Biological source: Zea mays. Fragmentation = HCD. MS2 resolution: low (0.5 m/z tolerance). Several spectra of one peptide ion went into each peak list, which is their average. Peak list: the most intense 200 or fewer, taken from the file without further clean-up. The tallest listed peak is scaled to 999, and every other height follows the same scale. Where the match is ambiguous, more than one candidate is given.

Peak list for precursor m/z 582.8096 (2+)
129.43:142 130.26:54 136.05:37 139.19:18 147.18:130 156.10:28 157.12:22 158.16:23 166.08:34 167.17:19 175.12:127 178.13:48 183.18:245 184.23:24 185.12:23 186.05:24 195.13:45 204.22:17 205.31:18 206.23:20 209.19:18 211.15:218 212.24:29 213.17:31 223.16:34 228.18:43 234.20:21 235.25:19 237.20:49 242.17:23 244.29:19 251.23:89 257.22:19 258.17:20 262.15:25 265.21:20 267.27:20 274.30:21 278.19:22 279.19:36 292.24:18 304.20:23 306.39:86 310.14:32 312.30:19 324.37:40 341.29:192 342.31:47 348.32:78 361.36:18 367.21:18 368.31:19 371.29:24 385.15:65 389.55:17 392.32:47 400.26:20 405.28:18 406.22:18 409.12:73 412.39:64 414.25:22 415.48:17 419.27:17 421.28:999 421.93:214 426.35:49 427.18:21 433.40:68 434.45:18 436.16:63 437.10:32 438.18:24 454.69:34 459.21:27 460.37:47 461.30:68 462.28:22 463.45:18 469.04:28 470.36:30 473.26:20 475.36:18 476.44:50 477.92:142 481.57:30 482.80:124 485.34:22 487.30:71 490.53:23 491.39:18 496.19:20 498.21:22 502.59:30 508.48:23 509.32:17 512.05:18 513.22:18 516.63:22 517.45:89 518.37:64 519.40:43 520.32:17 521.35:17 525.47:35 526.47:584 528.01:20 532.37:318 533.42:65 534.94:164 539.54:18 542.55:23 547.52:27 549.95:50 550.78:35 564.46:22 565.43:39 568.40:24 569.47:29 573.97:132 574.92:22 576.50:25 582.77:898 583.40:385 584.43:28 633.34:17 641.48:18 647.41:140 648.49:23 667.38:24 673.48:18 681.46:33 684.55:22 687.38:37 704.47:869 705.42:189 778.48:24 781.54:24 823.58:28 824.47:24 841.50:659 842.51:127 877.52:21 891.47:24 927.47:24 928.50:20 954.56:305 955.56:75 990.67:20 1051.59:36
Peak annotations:
- y(8)^2+, 421.28
- y(7), 704.47
- y(8), 841.50
- y(10)^2+, 526.47
- y(5), 532.37
- y(9), 954.56
- a(2), 183.18
- b(2), 211.15
- y(7) M+1, 705.42
- y(9)^2+, 477.92
- y(6), 647.41
- p-H2O^2+, 573.97
- y(8) M+1, 842.51
- y(1), 175.12
- y(10)-H2O^2+, 517.45
- b(3)-H2O, 306.39
- y(9) M+1, 955.56
- b(4), 461.30
- a(4), 433.40
- y(5) M+1, 533.42
- y(7)-NH3, 687.38
- y(10), 1051.59
- b(9), 891.47
- y(3)-NH3, 371.29
- y(1)-NH3, 158.16
- y(6) M+1, 648.49
- b(4) M+1, 462.28
- y(2), 274.30
- b(10), 990.67
Proposed sequence: LPIHGDGSNVR - 0.99
Modified residues: none
Elemental formula: C49H81N17O16
Theoretical neutral mass: 1163.6047 Da
Explained intensity: 51%
Backbone bonds with an ion: 8 of 10